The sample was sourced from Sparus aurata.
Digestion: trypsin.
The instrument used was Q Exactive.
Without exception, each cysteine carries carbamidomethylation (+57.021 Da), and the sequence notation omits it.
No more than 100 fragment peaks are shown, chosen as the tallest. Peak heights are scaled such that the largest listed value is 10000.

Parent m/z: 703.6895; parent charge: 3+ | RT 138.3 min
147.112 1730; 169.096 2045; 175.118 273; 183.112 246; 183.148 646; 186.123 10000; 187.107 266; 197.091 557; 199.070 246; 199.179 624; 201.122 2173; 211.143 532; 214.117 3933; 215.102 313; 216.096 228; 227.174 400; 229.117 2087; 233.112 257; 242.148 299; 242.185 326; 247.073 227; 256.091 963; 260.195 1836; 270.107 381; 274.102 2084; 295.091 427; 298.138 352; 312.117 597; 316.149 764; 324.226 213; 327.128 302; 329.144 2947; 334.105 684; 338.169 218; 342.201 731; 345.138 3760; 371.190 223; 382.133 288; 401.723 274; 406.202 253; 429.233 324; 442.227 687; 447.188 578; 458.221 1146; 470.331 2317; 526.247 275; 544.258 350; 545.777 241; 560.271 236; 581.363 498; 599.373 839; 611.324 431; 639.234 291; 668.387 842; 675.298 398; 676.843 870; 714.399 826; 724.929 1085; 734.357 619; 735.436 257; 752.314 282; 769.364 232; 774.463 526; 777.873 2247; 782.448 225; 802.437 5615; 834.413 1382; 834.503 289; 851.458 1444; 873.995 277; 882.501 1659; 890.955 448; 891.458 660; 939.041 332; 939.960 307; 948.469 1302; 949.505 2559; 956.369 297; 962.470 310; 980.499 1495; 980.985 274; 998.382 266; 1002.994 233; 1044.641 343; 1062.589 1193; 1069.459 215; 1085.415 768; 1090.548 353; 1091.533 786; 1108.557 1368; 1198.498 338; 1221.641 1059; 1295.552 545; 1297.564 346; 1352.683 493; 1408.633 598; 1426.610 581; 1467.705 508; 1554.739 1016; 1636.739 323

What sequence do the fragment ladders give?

The precursor has m/z 703.6895 and charge 3+, which gives a neutral mass of 2108.047 Da.

y series, read from the C-terminus, beginning at water plus a proton (19.018):
y1 147.112: +128.094 = K
y2 260.195: +113.083 = L/I
y4 470.331: +210.136 = a gap that fits L/I + P (order open)
y5 599.373: +129.042 = E
y6 714.399: +115.026 = D
y7 851.458: +137.059 = H
y8 980.499: +129.041 = E
y9 1108.557: +128.058 = Q
y10 1221.641: +113.084 = L/I
y11 1352.683: +131.042 = M
y12 1467.705: +115.022 = D
y13 1554.739: +87.034 = S
The last y ion falls 554.31 short of MH+, which corresponds to a gap that this step does not resolve

b-ion ladder, read starting at the N-terminus, from a single proton (1.007):
b2 214.117: +213.110 = a gap that fits G + R, or N + V (order open)
b3 329.144: +115.027 = D
b4 442.227: +113.083 = L/I

Given the precursor mass, the b ion at 442.227 and the y ion at 1554.739 break bonds that are 113.10 apart: L/I

The steps fix (213.110 Da)DLLSDMLQEHDE(210.136 Da)LK, where a mass stands for residues that they leave open. Any L could be I.

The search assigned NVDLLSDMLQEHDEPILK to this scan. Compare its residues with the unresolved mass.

NV weighs 213.111, for the gap of 213.110.
PI weighs 210.137, for the gap of 210.136.
Calculated mass 2108.046 Da; observed 2108.047 Da.

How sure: 0.99
Fragment annotation: 186.12 [a2], 214.12 [b2], 329.14 [b3], 470.33 [y4], 777.87 [y13 2+], 201.12 [int. LS], 229.12 [int. DL], 260.20 [y2], 147.11 [y1], 980.50 [y8], 851.46 [y7], 834.41 [y14 2+], 1108.56 [y9], 948.47 [y16 2+], 1221.64 [y10], 1554.74 [y13], 676.84 [y11 2+], 599.37 [y5], 714.40 [y6], 1091.53 [y9-NH3], 316.15 [int. LSD], 342.20 [int. DLL], 442.23 [b4], 334.11 [int. SDM], 891.46 [y15 2+ M+1], 183.15 [int. PI-CO], 199.18 [int. LL-CO], 734.36 [y12 2+], 312.12 [b3-NH3], 447.19 [int. LSDM], 197.09 [b2-NH3], 211.14 [int. PI], 1467.71 [y12], 581.36 [y5-H2O], 1352.68 [y11], 890.96 [y15 2+], 611.32 [y10 2+], 227.17 [int. LL], 1090.55 [y9-H2O], 298.14 [int. LSD-H2O], 242.19 [y2-H2O], 429.23 [int. DLLS], 215.10 [int. VD], 939.96 [y16-NH3 2+], 242.15 [int. LQ], 382.13 [int. EHD], 187.11 [int. VD-CO], 183.11 [int. LS-H2O], 545.78 [y9-H2O 2+], 769.36 [y13-NH3 2+], 247.07 [int. DM], 371.19 [int. LQE], 324.23 [int. PIL]